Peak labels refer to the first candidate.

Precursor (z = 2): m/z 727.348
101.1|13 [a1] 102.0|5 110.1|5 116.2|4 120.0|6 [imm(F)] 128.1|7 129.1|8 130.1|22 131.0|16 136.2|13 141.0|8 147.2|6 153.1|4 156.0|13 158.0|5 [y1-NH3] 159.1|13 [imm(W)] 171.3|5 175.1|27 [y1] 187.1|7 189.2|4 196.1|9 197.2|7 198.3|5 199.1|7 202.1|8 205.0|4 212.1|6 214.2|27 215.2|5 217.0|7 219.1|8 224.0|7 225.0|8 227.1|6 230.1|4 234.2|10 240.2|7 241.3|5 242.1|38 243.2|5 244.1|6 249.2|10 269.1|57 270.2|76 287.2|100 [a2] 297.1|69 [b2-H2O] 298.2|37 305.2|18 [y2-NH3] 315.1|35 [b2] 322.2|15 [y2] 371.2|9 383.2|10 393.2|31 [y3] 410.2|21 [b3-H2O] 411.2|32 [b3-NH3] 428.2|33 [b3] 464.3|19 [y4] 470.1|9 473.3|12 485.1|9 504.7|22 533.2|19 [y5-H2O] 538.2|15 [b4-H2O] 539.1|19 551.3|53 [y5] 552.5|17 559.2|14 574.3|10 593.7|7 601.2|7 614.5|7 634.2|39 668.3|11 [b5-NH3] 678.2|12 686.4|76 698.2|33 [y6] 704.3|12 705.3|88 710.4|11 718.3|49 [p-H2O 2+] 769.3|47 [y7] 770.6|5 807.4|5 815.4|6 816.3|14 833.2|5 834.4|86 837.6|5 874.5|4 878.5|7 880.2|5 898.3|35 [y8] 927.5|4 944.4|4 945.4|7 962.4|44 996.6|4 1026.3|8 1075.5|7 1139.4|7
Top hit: QWLQEAM(ox)SAAFR 0.99
Formula: C64H96N18O19S | Calculated monoisotopic mass: 1452.6820 Da | Explained intensity: 39% | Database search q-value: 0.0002 | Precursor neutral mass: 1452.681 Da | Order not fixed by the main ion series: Q1-W2

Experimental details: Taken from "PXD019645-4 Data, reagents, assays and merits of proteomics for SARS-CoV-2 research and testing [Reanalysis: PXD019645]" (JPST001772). Digestion enzyme: trypsin. Instrument used: Orbitrap Fusion Lumos. Expect fragment mass errors of up to 0.5 m/z.